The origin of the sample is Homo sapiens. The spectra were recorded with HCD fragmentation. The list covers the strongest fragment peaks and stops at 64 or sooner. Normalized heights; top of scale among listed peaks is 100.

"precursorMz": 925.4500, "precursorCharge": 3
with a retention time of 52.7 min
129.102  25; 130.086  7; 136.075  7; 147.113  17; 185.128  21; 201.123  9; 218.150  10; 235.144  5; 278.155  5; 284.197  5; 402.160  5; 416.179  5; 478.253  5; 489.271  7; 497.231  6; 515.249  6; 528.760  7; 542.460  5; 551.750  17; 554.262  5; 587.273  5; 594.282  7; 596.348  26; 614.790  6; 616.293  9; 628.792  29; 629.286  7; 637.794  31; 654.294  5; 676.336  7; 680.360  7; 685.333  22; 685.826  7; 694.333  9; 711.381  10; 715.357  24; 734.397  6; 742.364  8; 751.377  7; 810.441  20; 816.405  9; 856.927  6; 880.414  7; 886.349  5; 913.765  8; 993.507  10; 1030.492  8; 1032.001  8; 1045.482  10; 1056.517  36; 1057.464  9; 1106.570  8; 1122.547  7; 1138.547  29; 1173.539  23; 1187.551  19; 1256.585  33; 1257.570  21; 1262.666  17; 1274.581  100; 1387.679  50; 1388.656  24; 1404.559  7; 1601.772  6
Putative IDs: {"KDGDVTVTNDGATILSMMDVDHQIAK": 0.99}
Modifications: none; Theoretical neutral mass: 2773.3262 Da; Precursor error: +0.7 ppm; Matched intensity: 75%; Species: Homo sapiens; Precursor neutral mass: 2773.328 Da; Stretches of unproven order: K1-D4, N9-D10, L15-S16, M18-D19, H22-I24
Marked peaks:
129.102  y1-18
130.086  y1-17
147.113  y1
185.128  int IA
201.123  y2-17
218.150  y2
416.179  b4
497.231  b5-18
515.249  b5
528.760  y9^2
551.750  b11^2
587.273  b12^2
594.282  y10^2
596.348  y5
616.293  b6
628.792  b13-18^2
629.286  b13-17^2
637.794  b13^2
685.333  b14-18^2
685.826  b14-17^2
694.333  b14^2
711.381  y6
715.357  b7
742.364  b15-17^2
810.441  y7
816.405  b8
856.927  y16-17^2
1030.492  y19^2
1045.482  b10
1056.517  y9
1173.539  b12
1187.551  y10
1256.585  b13-18
1257.570  b13-17
1274.581  b13
1387.679  b14
1601.772  y14